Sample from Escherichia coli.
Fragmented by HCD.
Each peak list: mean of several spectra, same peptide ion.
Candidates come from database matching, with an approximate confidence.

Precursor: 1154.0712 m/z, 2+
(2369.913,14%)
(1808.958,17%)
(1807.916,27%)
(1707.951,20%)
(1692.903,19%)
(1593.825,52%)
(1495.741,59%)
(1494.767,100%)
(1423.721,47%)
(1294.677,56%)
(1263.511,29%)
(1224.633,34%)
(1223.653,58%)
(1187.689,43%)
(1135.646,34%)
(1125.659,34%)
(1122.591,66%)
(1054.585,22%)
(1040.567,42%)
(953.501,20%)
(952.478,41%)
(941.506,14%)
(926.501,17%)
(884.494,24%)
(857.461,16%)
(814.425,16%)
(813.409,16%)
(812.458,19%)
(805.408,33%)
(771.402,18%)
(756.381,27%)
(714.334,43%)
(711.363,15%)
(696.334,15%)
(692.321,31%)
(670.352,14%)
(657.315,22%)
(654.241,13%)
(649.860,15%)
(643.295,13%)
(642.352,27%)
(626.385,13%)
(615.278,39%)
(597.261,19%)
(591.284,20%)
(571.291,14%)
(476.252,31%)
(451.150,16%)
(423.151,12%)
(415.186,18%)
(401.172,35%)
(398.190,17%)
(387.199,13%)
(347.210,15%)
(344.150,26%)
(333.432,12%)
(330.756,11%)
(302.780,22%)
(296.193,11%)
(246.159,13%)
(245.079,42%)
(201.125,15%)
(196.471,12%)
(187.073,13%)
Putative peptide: DEVGVDVVAEATGLFLTDETAR
Probability: 99%
Also possible: none close
Modifications: none
Chemical formula: C99H159N25O38
Calculated monoisotopic mass: 2306.1278 Da
Bond coverage: 18 of 21
Protein match: Glyceraldehyde-3-phosphate dehydrogenase A (gapA, P0A9B2)
Taxon: Escherichia coli
Order not fixed by the main ion series: D1-E2, G13-L14, A21-R22
Peak annotations:
(2369.913,14%) = unknown
(1808.958,17%) = unknown
(1807.916,27%) = y17
(1707.951,20%) = unknown
(1692.903,19%) = y16
(1593.825,52%) = y15
(1495.741,59%) = unknown
(1494.767,100%) = y14
(1423.721,47%) = y13
(1294.677,56%) = y12
(1263.511,29%) = unknown
(1224.633,34%) = unknown
(1223.653,58%) = y11
(1187.689,43%) = unknown
(1135.646,34%) = unknown
(1125.659,34%) = unknown
(1122.591,66%) = y10
(1054.585,22%) = unknown
(1040.567,42%) = unknown
(953.501,20%) = unknown
(952.478,41%) = y8
(941.506,14%) = unknown
(926.501,17%) = unknown
(884.494,24%) = unknown
(857.461,16%) = unknown
(814.425,16%) = b8+i
(813.409,16%) = b8
(812.458,19%) = unknown
(805.408,33%) = y7
(771.402,18%) = unknown
(756.381,27%) = unknown
(714.334,43%) = b7
(711.363,15%) = unknown
(696.334,15%) = b7-18
(692.321,31%) = y6
(670.352,14%) = unknown
(657.315,22%) = unknown
(654.241,13%) = unknown
(649.860,15%) = unknown
(643.295,13%) = unknown
(642.352,27%) = unknown
(626.385,13%) = unknown
(615.278,39%) = b6
(597.261,19%) = b6-18
(591.284,20%) = y5
(571.291,14%) = unknown
(476.252,31%) = y4
(451.150,16%) = unknown
(423.151,12%) = unknown
(415.186,18%) = unknown
(401.172,35%) = b4
(398.190,17%) = unknown
(387.199,13%) = unknown
(347.210,15%) = y3
(344.150,26%) = b3
(333.432,12%) = unknown
(330.756,11%) = unknown
(302.780,22%) = unknown
(296.193,11%) = unknown
(246.159,13%) = y2
(245.079,42%) = b2
(201.125,15%) = unknown
(196.471,12%) = unknown
(187.073,13%) = unknown